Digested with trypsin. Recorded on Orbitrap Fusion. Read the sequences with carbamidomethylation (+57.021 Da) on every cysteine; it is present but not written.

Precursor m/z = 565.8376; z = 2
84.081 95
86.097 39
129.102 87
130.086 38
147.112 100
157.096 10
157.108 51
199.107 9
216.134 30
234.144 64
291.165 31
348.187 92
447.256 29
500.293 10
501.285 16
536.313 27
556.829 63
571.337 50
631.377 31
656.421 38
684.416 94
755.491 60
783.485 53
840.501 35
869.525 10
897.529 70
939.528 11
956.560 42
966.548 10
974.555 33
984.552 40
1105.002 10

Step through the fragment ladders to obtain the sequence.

For the precursor at m/z 565.8376 in charge state 2+, the neutral mass is 1129.661 Da.

y ladder, read from the C-terminal end, beginning with water plus a proton (19.018):
y1 147.112: +128.094 = K
y2 234.144: +87.032 = S
y3 291.165: +57.021 = G
y4 348.187: +57.022 = G
y5 447.256: +99.069 = V
y7 631.377: +184.121 = tentatively A + L/I, order unknown
y ion 974.555: +343.178 = an unresolved gap
From the last y ion to the whole peptide (MH+): 156.11 = R

The b-ion series, read from the N-terminus, with a start of 1.007 (one proton):
b ion 500.293: +499.286 = an unresolved gap
b ion 571.337: +71.044 = A
b ion 684.416: +113.079 = L/I
b ion 783.485: +99.069 = V
b ion 840.501: +57.016 = G
b ion 897.529: +57.028 = G
b ion 984.552: +87.023 = S
Last b -> MH+ - H2O (whole peptide): 128.11 = K

These singly charged ions give only part of the sequence: R[gap 343.178]ALVGGSK. I and L are not distinguished.

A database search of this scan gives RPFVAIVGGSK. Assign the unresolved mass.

343.178 Da is PFV, whose residues add up to 343.190.
Its calculated mass is 1129.661 Da, and the precursor gives 1129.661.

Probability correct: 0.99
Ions assigned: 84.08 is imm K-NH3 | 86.10 is imm L/I | 129.10 is y1-H2O | 130.09 is y1-NH3 | 147.11 is y1 | 157.10 is int(VG) | 216.13 is y2-H2O | 234.14 is y2 | 291.17 is y3 | 348.19 is y4 | 447.26 is y5 | 500.29 is b4 | 556.83 is p-H2O++ | 571.34 is b5 | 631.38 is y7 | 656.42 is a6 | 684.42 is b6 | 755.49 is a7 | 783.49 is b7 | 840.50 is b8 | 897.53 is b9 | 956.56 is y10-H2O | 966.55 is b10-H2O | 974.56 is y10 | 984.55 is b10